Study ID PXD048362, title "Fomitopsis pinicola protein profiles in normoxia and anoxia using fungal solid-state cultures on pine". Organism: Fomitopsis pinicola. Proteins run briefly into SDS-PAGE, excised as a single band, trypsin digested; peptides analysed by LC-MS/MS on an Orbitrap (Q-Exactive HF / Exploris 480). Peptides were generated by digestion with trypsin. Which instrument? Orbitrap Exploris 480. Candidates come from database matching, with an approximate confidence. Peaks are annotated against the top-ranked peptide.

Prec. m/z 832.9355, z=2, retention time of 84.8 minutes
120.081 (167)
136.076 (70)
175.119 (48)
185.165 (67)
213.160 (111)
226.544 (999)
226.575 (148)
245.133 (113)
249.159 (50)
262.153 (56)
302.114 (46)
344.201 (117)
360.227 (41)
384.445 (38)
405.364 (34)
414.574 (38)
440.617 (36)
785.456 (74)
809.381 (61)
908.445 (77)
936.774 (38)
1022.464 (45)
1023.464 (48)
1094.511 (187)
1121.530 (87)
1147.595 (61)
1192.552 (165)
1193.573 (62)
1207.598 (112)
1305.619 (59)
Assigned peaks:
- imm. F, 120.081
- y(10), 1192.552
- b(2), 213.160
- y(9), 1121.530
- a(2), 185.165
- y(11), 1305.619
- y(8) isotope, 1023.464
- y(1), 175.119
- y(8), 1022.464
- b(3), 360.227
Assignment: VLFIAVNDEVFENR
How sure: strong, 90%
Runners-up: n/a
Modifications: none
Molecular formula: C76H117N19O23
Theoretical neutral mass: 1663.8570 Da
Error: -0.3 ppm
Protein match: Serine/threonine-protein kinase TOR (FOMPIDRAFT_1030078, S8E905)
Position in protein: 604-617
Observed mass: 1663.856 Da
Order not shown by the fragments: V1-L2, N7-N13
Looks chimeric with: MLVLLGEVGGVEEYR, charge 2, m/z 832.44; its peaks: b(2) 245.133, b(3) 344.201, y(7) 809.381, y(8) 908.445, y(10) 1094.511, y(11) 1207.598